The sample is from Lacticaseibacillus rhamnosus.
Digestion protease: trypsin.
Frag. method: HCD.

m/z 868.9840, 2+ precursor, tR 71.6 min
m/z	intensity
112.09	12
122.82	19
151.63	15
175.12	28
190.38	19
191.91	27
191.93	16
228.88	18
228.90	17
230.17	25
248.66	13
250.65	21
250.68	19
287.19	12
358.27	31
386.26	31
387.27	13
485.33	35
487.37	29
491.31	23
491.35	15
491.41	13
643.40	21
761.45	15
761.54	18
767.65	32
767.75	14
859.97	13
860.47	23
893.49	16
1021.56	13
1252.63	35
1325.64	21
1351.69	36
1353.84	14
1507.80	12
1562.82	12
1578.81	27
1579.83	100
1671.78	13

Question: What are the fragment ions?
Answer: 175.12 = y1 +R, 387.27 = y3 +VI, 1252.63 = y11, 1351.69 = y12 +V, 287.19 = b1 +(tmt)-G, 386.26 = b2 +V, 485.33 = b3 +V, 643.40 = b5 +GT, 893.49 = b7 +SY, 1021.56 = b8 +Q, 1562.82 = b13, 358.27 = a2, 859.97 = prec-H2O++, 860.47 = prec-NH3++, 112.09 = Imm-R-NH3, 230.17 = cleaved tag

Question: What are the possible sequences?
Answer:
1) (tmt)-GVVGTSYQQNSVIR: 0.99